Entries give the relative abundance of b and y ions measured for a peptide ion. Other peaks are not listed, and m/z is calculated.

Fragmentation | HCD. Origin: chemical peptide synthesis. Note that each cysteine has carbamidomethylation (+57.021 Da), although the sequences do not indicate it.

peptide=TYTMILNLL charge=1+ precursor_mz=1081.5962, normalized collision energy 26
265.118;9 <b2>
366.166;27 <b3>
497.206;40 <b4>
610.291;54 <b5>
723.375;33 <b6>
837.417;74 <b7>
950.502;100 <b8>

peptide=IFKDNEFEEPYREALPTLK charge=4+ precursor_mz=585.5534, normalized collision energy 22
147.113;3 <y1>
229.652;2 <y4^2>
260.197;1 <y2>
261.160;10 <b2>
309.666;1 <b5^2>
374.187;16 <b6^2>
396.564;5 <y10^3>
439.578;1 <y11^3>
447.721;16 <b7^2>
458.297;7 <y4>
482.593;2 <y12^3>
512.243;12 <b8^2>
531.615;13 <y13^3>
545.816;1 <y9^2>
576.764;14 <b9^2>
590.277;2 <b14^3>
594.343;64 <y10^2>
612.644;1 <y15^3>
618.325;3 <b5>
658.864;39 <y11^2>
693.685;46 <y17^3>
694.006;52 <b17^3>
723.385;71 <y12^2>
742.707;100 <y18^3>
747.367;15 <b6>
796.920;24 <y13^2>
884.912;2 <b14^2>
894.436;3 <b7>
941.455;1 <b15^2>
975.976;2 <y16^2>
1023.478;2 <b8>

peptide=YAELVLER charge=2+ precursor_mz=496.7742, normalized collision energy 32
175.119;20 <y1>
235.108;55 <b2>
258.661;2 <y4^2>
304.162;10 <y2>
315.203;1 <y5^2>
364.150;23 <b3>
417.246;35 <y3>
477.234;4 <b4>
516.314;52 <y4>
576.303;1 <b5>
629.398;57 <y5>
758.441;100 <y6>
829.478;53 <y7>

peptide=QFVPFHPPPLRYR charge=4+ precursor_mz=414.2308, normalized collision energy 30
175.119;8 <y1>
276.134;1 <b2>
300.180;9 <y7^3>
338.182;2 <y2>
345.866;12 <y8^3>
352.714;6 <y5^2>
394.889;2 <y9^3>
401.240;37 <y6^2>
427.240;11 <y10^3>
449.767;100 <y7^2>
460.263;3 <y11^3>
509.286;3 <y12^3>
518.296;15 <y8^2>
591.830;5 <y9^2>
640.357;6 <y10^2>
704.420;7 <y5>
801.473;5 <y6>
898.526;3 <y7>

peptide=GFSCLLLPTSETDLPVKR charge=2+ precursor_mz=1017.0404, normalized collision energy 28
175.119;7 <y1>
499.335;7 <y4>
565.244;7 <b5>
612.419;12 <y5>
621.838;4 <y11^2>
678.328;16 <b6>
791.412;10 <b7>
1145.616;5 <y10>
1242.669;100 <y11>
1355.753;22 <y12>
1468.837;10 <y13>

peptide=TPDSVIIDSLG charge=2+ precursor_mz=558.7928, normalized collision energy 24
189.123;48 <y2>
500.235;27 <b5>
613.319;73 <b6>
726.403;45 <b7>
841.430;47 <b8>
928.462;100 <b9>

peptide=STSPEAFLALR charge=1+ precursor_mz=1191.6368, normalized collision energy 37
175.119;100 <y1>
288.203;14 <y2>
359.240;20 <y3>
472.324;18 <y4>
502.214;16 <b5>
573.251;22 <b6>
619.393;12 <y5>
690.430;76 <y6>
720.320;13 <b7>
916.525;23 <y8>
1003.557;7 <y9>

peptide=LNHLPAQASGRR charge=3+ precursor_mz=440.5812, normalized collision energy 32
175.119;10 <y1>
228.134;3 <b2>
273.659;1 <y5^2>
337.688;1 <y6^2>
365.193;27 <b3>
373.207;3 <y7^2>
421.733;100 <y8^2>
475.274;2 <y4>
478.275;49 <y9^2>
478.277;49 <b4>
546.805;27 <y10^2>
603.826;9 <y11^2>
745.406;1 <y7>
842.459;5 <y8>

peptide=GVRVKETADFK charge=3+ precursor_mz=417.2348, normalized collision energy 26
147.113;16 <y1>
157.097;2 <b2>
240.626;1 <y4^2>
270.684;2 <b5^2>
291.150;3 <y5^2>
294.181;84 <y2>
313.198;11 <b3>
335.206;22 <b6^2>
385.730;8 <b7^2>
409.208;8 <y3>
412.267;12 <b4>
419.719;1 <y7^2>
421.248;6 <b8^2>
469.253;1 <y8^2>
478.762;100 <b9^2>
480.245;14 <y4>
540.362;21 <b5>
547.304;7 <y9^2>
552.296;7 <b10^2>
581.293;22 <y5>
596.838;1 <y10^2>
669.404;7 <b6>
710.336;9 <y6>
770.452;1 <b7>
838.430;1 <y7>
841.489;1 <b8>
956.516;1 <b9>

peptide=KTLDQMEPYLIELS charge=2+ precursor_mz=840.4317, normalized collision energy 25
106.050;10 <y1>
219.134;34 <y2>
230.150;1 <b2>
343.234;2 <b3>
348.177;21 <y3>
458.261;6 <b4>
461.261;11 <y4>
472.231;4 <b8^2>
553.763;16 <b9^2>
574.345;3 <y5>
586.320;6 <b5>
610.305;86 <b10^2>
666.847;70 <b11^2>
717.360;24 <b6>
731.368;100 <b12^2>
787.910;15 <b13^2>
834.461;16 <y7>
846.403;49 <b7>
943.455;2 <b8>
963.503;2 <y8>
1106.519;29 <b9>
1219.603;58 <b10>
1332.687;29 <b11>
1461.729;13 <b12>